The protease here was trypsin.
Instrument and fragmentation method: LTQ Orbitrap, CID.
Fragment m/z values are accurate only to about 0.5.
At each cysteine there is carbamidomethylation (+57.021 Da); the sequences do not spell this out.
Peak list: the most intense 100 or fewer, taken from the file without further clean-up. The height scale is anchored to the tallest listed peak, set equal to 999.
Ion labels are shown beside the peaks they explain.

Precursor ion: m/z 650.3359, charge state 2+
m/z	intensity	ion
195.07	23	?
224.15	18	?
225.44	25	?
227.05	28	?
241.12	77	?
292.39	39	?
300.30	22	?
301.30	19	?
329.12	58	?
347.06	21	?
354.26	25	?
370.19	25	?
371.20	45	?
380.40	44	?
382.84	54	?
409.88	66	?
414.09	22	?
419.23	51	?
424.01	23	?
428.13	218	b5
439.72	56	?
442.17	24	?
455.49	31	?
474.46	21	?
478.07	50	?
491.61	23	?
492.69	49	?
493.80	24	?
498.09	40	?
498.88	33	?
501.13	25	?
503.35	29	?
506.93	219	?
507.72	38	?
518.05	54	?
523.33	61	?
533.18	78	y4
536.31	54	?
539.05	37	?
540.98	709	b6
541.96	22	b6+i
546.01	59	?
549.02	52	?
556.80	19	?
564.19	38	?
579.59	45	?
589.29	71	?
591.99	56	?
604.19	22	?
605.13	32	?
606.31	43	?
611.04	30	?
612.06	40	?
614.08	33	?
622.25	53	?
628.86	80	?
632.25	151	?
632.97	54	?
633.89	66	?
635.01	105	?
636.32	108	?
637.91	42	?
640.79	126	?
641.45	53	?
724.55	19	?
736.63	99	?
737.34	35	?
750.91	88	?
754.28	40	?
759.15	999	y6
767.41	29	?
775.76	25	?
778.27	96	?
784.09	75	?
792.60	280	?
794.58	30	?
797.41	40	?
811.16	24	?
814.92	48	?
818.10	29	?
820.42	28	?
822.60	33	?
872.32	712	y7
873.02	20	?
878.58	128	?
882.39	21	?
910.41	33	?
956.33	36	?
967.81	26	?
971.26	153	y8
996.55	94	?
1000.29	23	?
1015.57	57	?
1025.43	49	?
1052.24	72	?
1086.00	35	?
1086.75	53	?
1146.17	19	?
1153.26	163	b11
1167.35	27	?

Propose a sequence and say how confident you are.
AAADVLPEEWAK
Conf.: 99%

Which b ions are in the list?
b5, b6 and b11.

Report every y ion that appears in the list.
y4, y6, y7 and y8.

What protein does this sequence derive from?
asparagine synthase (glutamine-hydrolyzing) (C8U37_106129, A0A2T5IMF6), residues 528 to 539.